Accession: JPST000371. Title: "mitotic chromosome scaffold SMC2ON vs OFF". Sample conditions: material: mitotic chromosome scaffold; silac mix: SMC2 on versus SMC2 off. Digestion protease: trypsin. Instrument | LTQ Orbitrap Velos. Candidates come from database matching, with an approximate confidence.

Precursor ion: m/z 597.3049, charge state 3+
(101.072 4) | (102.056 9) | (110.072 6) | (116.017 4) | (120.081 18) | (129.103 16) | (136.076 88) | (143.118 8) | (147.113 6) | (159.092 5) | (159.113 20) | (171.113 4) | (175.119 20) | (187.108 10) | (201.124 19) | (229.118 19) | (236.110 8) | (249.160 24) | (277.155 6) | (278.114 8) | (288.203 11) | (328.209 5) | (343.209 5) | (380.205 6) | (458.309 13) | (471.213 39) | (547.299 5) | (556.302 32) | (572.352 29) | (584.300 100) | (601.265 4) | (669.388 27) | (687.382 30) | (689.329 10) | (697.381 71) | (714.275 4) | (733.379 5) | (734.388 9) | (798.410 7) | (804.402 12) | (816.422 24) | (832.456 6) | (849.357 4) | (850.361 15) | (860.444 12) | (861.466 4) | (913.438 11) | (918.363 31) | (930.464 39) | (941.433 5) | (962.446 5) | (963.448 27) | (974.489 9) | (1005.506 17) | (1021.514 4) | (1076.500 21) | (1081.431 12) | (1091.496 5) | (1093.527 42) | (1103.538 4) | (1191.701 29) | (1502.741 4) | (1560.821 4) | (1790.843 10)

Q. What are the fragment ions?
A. 175.119: y1 +R, 288.203: y2 +I, 458.309: y4 +GI, 572.352: y5 +N, 687.382: y6 +D, 816.422: y7 +E, 930.464: y8 +N, 1093.527: y9 +Y, 471.213: b4, 236.110: b4 2+, 584.300: b5 +I, 697.381: b6 +I, 860.444: b7 +Y, 974.489: b8 +N, 1103.538: b9 +E, 798.410: y7-H2O, 913.438: y8-NH3, 1076.500: y9-NH3, 601.265: b10-NH3 2+, 556.302: a5, 669.388: a6, 832.456: a7, 143.118: int. GI-CO, 171.113: int. GI, 249.160: int. IY-CO, 277.155: int. IY, 278.114: int. YN, 102.056: imm. E, 136.076: imm. Y

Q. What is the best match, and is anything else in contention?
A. {"RGPC(+57.02)IIYNEDNGIIR": 0.99}

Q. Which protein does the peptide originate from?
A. Ribosomal protein L4 (RPL4, A0A8V0Z4U8), residues 206 to 220; it is shared, with other genes numbering 2.

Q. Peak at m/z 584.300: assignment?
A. m/z 584.300 is labelled b5, which refers to the first 5 residues (RGPCI), charge 1+.